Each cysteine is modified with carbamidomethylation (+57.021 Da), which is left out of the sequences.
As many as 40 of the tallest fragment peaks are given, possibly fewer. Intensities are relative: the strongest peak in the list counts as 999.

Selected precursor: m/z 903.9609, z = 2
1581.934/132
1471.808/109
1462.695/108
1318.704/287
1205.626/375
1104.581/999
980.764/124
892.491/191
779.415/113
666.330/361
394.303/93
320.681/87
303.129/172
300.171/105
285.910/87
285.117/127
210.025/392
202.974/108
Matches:
1. SNTWLTPDLIPQEHR | confident, 99%
PTMs: none
Chemical formula: C80H123N23O25
Precursor mass error: +0.7 ppm
Bond coverage: 7 of 14
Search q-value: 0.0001
Measured neutral mass: 1805.907 Da
Order taken from the database: S1-T3, P7-D8, P11-R15
Interpreted peaks:
b3-H2O: 285.12
int WL: 300.17
b3: 303.13
y5: 666.33
y6: 779.42
y7: 892.49
y9: 1104.58
y10: 1205.63
y11: 1318.70

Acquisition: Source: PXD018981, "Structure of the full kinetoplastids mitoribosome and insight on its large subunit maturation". The study's record names Leishmania tarentolae and Trypanosoma cruzi cruzi. The peptides come from proteins digested with trypsin. The experiment used Q Exactive as its mass spectrometer.